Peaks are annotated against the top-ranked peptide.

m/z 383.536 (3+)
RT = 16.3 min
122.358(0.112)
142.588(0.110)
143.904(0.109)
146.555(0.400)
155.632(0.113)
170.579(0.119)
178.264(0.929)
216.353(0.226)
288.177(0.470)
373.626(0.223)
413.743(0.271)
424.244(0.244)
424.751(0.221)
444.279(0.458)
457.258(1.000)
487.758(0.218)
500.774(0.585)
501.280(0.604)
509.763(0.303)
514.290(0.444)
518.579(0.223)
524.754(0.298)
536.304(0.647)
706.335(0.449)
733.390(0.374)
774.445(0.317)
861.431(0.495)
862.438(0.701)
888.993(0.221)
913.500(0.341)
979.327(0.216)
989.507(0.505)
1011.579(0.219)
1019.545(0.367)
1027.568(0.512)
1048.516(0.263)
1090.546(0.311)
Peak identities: 706.335 (z6), 862.438 (z7 +R), 509.763 (z8++ +R), 288.177 (c2 +NR), 444.279 (c3 +R), 413.743 (c6++ +ERP), 913.500 (c7 +S), 457.258 (c7++), 500.774 (c8++ +S), 861.431 (y7-NH3), 1019.545 (z8+H), 501.280 (c8++ iso1)
What it could be: {"NRRERPSSF": "very strong, 99%"}
Modified residues: none
Bond coverage: 6 of 8
Protein: Arginine/serine-rich protein PNISR (PNISR, Q8TF01)
Residues: 197-205
Organism: Homo sapiens
Order not shown by the fragments: E4-P6

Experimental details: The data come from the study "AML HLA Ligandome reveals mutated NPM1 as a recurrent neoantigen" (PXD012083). The sample was taken from Homo sapiens. Conditions of this sample: clinical group: acute myeloid leukemia; extract: HLA-bound peptides (immunoprecipitation). No protease step here; the peptides were measured undigested. Peptides were fragmented with EThcD.